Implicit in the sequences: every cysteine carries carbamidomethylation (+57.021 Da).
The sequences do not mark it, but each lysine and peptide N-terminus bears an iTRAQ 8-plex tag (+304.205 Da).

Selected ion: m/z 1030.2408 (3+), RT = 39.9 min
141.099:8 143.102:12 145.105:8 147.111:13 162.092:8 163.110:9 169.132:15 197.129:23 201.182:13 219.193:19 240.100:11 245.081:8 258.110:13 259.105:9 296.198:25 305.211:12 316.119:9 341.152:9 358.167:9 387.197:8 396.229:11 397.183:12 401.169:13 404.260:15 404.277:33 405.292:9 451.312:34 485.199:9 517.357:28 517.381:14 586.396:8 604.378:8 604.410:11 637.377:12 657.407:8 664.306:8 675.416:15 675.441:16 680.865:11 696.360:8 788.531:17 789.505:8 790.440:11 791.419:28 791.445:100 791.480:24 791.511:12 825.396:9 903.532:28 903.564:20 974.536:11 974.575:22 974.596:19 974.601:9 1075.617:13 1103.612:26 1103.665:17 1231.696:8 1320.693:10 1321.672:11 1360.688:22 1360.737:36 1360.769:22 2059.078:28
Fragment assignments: 451.312 [y1 +K], 637.377 [y3 +GE], 791.445 [y5 +PG], 396.229 [y5^2], 404.277 [b1 +V], 517.357 [b2 +I], 675.441 [b4 +SA], 788.531 [b5 +I], 903.532 [b6 +D], 974.575 [b7 +A], 1103.612 [b8 +E], 1231.696 [b9 +Q], 1360.737 [b10 +E], 586.396 [b3-18], 657.407 [b4-18], 1075.617 [a8], 305.211 [whole tag]
Proposed peptides:
#1 VISAIDAEQEPVVLGDDEIPGGEK: high, 99%
Modifications: only the fixed ones
Elemental formula: C121[13C]14H222N32[15N]2O47
Error: +18.4 ppm
Share of listed intensity explained: 40%
Cleavages seen: 12 of 23
Measured neutral mass: 3087.701 Da
Order not shown by the fragments: S3-A4, P11-I19, P20-G21, G22-E23

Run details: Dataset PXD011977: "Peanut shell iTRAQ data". Origin (species): Arachis hypogaea. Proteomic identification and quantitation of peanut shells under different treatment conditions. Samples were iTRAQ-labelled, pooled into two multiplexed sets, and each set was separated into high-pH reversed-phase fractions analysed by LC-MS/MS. Experimental condition: run type: fraction series; material: shell; extract: high-pH reversed-phase peptide fraction; itraq channels: mixed treatment conditions. The digestion used trypsin. Instrument: TripleTOF 5600.